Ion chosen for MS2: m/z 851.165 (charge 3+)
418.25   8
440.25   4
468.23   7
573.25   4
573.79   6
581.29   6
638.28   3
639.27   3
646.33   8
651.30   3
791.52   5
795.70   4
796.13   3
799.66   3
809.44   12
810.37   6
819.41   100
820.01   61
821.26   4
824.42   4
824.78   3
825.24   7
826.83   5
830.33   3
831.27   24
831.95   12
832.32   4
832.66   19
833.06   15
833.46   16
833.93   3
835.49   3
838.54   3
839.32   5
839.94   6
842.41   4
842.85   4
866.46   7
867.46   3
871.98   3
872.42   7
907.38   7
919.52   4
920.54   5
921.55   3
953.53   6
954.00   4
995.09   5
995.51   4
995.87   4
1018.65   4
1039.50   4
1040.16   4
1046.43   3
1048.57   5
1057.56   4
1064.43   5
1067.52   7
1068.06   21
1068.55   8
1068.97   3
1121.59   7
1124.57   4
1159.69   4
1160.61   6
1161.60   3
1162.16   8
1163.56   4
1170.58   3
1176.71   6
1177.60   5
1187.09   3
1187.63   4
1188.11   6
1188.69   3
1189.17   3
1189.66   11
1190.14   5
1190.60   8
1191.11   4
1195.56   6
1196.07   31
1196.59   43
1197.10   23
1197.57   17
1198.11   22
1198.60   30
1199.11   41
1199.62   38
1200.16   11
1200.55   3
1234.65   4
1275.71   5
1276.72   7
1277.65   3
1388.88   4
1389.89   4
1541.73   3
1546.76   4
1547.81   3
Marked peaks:
y4	791.52
y5	920.54
y6	1048.57
y7	1176.71
y8	1275.71
y9	1388.88
y14++	953.53
y17++	1068.06
b1	418.25
b4	646.33
b5	809.44
b6	866.46
b8	1064.43
b9	1163.56
b10	1276.72
b17++	1189.66
b5 isotope	810.37
b6 isotope	867.46
y5 isotope	921.55
y7 isotope	1177.60
b10 isotope	1277.65
Likeliest peptide: [+304.2071]-LGGNYGPTVLVQQEALK[+304.2071]R
Confidence: fairly confident, 90%
Molecular formula: C102[13C]14H193N27[15N]4O32 | Share of listed intensity explained: 15% | Cleavages seen: 12 of 17 | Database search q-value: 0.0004 | Measured neutral mass: 2550.473 Da | Order not fixed by the main ion series: G2-N4, P7-T8, A15-K17

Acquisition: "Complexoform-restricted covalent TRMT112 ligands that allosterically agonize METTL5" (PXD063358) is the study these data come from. The sample material stems from Homo sapiens. Sample details: strain: Ramos; material: cells; extract: streptavidin enrichment of probe-labelled proteins (protein-directed ABPP); method: TMT multiplex, MS3, Orbitrap; multiplexed conditions: DMSO or competitors FWG-1A, FWG-1B, FWG-2A, FWG-2B (50 µM, 3 h) followed by alkyne probes FWG-3A, FWG-3B, FWG-4A, FWG-4B (10 µM, 1 h); fraction: 10. For digestion, trypsin was used. The technique used to fragment the peptides was CID. Fragment masses are of low resolution, good to about 0.5 m/z.